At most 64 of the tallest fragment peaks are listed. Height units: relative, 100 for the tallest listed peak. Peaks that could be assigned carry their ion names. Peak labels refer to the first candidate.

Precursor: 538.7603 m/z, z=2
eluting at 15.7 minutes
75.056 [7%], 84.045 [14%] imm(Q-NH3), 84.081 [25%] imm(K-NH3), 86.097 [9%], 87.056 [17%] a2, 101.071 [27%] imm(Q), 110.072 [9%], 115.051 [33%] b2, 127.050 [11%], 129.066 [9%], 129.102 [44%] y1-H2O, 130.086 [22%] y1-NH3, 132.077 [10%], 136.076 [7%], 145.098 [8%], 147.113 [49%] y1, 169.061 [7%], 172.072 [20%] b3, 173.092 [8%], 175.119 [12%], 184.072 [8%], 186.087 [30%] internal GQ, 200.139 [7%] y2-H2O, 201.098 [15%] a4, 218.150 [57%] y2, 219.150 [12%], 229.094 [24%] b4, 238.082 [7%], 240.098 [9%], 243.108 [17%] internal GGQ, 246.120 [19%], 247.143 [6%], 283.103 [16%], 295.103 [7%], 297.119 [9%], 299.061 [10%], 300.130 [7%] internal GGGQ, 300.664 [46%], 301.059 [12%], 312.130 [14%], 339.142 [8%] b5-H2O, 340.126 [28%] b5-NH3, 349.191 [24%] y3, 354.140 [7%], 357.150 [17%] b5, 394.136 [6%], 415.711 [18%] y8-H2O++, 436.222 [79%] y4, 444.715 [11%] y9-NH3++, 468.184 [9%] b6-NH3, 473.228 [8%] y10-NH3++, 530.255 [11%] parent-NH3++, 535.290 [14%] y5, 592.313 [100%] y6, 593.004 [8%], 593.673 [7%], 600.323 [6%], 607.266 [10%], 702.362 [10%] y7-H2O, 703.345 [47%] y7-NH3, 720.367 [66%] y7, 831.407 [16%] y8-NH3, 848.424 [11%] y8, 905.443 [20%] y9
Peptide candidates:
  GGGGQQGVSMAK, 99%
Chemical formula: C42H73N15O16S
Theoretical neutral mass: 1075.5080 Da
Matched intensity: 74%
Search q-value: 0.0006
Observed mass: 1075.506 Da
Termini: one end was not made by the enzyme
Order taken from the database: none

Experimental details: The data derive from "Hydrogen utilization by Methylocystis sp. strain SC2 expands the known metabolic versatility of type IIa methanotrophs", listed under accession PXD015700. Sample source (organism): Methylocystis hydrogenophila. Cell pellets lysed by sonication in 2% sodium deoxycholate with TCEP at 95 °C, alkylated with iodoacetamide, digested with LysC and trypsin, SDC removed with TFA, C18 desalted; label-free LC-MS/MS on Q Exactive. Sample conditions: strain: SC2; material: cells. Peptides were produced with trypsin as the protease. Data acquired on Q Exactive.